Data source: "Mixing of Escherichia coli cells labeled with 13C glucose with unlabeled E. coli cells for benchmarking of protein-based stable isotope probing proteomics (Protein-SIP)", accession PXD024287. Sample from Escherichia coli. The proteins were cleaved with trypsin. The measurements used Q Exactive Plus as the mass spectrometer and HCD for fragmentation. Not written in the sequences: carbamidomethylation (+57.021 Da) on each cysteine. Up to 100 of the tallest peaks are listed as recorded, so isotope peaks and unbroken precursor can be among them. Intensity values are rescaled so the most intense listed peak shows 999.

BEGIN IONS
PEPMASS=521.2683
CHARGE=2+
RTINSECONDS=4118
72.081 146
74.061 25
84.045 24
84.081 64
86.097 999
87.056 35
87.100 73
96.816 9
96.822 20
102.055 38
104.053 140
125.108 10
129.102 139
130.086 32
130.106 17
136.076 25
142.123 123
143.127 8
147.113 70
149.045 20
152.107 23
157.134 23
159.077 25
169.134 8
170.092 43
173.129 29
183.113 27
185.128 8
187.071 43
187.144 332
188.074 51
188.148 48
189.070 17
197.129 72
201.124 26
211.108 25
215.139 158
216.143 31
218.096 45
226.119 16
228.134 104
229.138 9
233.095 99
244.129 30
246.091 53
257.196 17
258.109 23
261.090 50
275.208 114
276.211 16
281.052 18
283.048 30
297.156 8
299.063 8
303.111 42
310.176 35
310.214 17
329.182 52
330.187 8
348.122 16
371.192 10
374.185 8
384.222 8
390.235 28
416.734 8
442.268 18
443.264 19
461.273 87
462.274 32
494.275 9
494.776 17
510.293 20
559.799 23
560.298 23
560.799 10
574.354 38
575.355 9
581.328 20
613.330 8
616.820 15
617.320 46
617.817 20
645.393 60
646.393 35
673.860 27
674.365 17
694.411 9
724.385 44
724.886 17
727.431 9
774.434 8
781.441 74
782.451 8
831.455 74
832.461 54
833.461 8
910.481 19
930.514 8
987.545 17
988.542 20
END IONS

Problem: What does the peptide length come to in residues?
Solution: Residue count: 9.

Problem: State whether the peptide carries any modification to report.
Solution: Nope.

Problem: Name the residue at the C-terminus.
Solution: That is lysine (K).

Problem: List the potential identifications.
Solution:
  MESLASLYK 99%

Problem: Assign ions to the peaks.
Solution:
147.113  y1+
310.176  y2+
510.293  y4+
581.328  y5+
694.411  y6+
781.441  y7+
910.481  y8+
261.090  b2+
348.122  b3+
129.102  y1-H2O+
130.086  y1-NH3+
233.095  a2+
84.045  imm E-H2O
84.081  imm K-NH3
86.097  imm L/I
102.055  imm E
104.053  imm M
136.076  imm Y
87.100  imm L/I iso1
130.106  y1-H2O+ iso1
782.451  y7+ iso1
Probable co-eluting peptide: ITLNMGVGEAIADKK, charge 3, m/z 520.62; its peaks: b2+ 215.139, y2+ 275.208, y3+ 390.235, b4+ 442.268, y4+ 461.273, y5+ 574.354, y6+ 645.393, y7+ 774.434, y8+ 831.455, y10+ 987.545